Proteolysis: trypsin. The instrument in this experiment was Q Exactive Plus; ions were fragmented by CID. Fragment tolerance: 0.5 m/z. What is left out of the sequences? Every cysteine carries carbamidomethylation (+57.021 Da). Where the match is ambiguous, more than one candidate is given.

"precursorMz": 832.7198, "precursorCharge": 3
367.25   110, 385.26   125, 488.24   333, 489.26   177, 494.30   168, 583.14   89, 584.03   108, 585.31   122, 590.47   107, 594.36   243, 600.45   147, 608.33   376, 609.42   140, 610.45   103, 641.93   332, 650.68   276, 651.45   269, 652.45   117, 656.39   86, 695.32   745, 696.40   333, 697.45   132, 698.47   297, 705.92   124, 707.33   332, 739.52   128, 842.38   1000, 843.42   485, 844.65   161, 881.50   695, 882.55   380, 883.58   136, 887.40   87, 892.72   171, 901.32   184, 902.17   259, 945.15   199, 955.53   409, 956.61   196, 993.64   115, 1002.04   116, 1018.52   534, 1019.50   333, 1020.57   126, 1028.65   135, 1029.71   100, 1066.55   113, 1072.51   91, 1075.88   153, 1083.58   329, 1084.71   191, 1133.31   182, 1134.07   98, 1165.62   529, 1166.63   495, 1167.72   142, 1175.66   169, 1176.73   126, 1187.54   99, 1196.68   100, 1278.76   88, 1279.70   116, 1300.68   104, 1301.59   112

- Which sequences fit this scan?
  {"TLGHNESM(+15.99)ADDILQIFSNFDGR": 0.98}

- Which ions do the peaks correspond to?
  494.30 is y(4), 608.33 is y(5), 695.32 is y(6), 842.38 is y(7), 955.53 is y(8), 1083.58 is y(9), 1196.68 is y(10), 739.52 is b(7), 1072.51 is b(10), 1187.54 is b(11), 594.36 is b(11)++, 1300.68 is b(12), 650.68 is b(12)++, 707.33 is b(13)++, 945.15 is b(17)++, 1002.04 is b(18)++, 1075.88 is b(19)++, 585.31 is b(11)-H2O++, 641.93 is b(12)-H2O++, 698.47 is b(13)-H2O++, 1066.55 is y(9)-NH3 or b(19)-H2O++, 609.42 is y(5) isotope, 696.40 is y(6) isotope, 843.42 is y(7) isotope, 956.61 is y(8) isotope, 1084.71 is y(9) isotope

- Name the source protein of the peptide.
  Exocyst complex component EXO70B1 (EXO70B1, Q9FGH9), residues 19 to 40 (shared; other genes: 1).

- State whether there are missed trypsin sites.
  None.

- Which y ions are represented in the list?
  y4, y5, y6, y7, y8, y9 and y10.

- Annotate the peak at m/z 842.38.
  m/z 842.38 is assigned as y(7), that is, the last 7 residues (FSNFDGR), charge 1+.